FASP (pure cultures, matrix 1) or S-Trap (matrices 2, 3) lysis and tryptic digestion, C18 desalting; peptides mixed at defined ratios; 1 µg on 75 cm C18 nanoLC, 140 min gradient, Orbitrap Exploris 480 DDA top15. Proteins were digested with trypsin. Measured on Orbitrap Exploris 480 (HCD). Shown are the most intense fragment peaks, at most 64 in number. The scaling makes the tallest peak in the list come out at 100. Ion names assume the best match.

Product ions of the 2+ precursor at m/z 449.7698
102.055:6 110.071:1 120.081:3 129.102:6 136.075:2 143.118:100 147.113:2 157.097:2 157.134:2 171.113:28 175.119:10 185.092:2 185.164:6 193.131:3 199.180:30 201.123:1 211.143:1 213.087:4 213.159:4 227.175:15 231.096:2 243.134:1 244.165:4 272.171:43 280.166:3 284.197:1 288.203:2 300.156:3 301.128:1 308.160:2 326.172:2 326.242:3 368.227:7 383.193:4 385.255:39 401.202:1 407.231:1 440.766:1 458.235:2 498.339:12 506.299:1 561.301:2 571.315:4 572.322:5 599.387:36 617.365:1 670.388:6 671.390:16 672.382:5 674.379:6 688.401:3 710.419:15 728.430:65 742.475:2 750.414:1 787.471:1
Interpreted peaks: Imm-E = 102.055 | a2 = 143.118 | b2 = 171.113 | y1 = 175.119 | int(LP) = 211.143 | int(ET-H2O) = 213.087 | int(ET) = 231.096 | int(IE) = 243.134 | y2 = 288.203 | b3 = 300.156 | y3-NH3 = 368.227 | b4-H2O = 383.193 | y3 = 385.255 | b4 = 401.202 | precursor-H2O++ = 440.766 | y4 = 498.339 | y5 = 599.387 | y6-H2O = 710.419 | y6 = 728.430
ID: GIETLPLR, 0.98
PTMs: none | Calculated monoisotopic mass: 897.5284 Da | Explained intensity: 63%
Apparently also in the isolation window: LIVIADPR, charge 2, m/z 448.78; its peaks: b2 = 227.175 | y2 = 272.171 | b3 = 326.242 | y4 = 458.235 | y5 = 571.315 | y6 = 670.388